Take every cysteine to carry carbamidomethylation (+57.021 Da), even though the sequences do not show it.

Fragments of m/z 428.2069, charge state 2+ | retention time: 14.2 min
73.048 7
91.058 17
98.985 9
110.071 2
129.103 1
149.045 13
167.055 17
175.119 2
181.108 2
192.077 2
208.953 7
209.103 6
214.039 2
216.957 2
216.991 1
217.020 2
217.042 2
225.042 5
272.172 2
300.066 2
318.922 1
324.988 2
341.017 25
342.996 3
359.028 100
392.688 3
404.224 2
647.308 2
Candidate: AHQDTQR (90%)
Formula: C33H54N14O13
Precursor error: -0.3 ppm
Backbone bonds with an ion: 4 of 6
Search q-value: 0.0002
Protein match: Catenin beta-1 (Ctnnb1, Q02248)
Location: 543-549
Taxon: Mus musculus
Precursor neutral mass: 854.399 Da
Residues the ladder does not order: Q3-D4, T5-Q6
Fragment assignments:
73.048 7 unassigned
91.058 17 unassigned
98.985 9 unassigned
110.071 2 imm H
129.103 1 unassigned
149.045 13 unassigned
167.055 17 unassigned
175.119 2 y1
181.108 2 a2
192.077 2 unassigned
208.953 7 unassigned
209.103 6 b2
214.039 2 unassigned
216.957 2 unassigned
216.991 1 unassigned
217.020 2 unassigned
217.042 2 unassigned
225.042 5 unassigned
272.172 2 unassigned
300.066 2 unassigned
318.922 1 unassigned
324.988 2 unassigned
341.017 25 unassigned
342.996 3 unassigned
359.028 100 unassigned
392.688 3 y6++
404.224 2 y3
647.308 2 y5

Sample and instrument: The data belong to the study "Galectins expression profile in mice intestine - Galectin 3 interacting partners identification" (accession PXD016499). The sample was obtained from Mus musculus. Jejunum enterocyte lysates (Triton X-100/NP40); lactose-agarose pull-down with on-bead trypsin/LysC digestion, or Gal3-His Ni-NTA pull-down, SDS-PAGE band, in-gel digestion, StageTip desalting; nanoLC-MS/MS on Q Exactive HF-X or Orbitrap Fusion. Sample details: strain: C57BL/6; material: jejunum enterocytes. The peptides come from proteins digested with trypsin. Fragmentation type: HCD.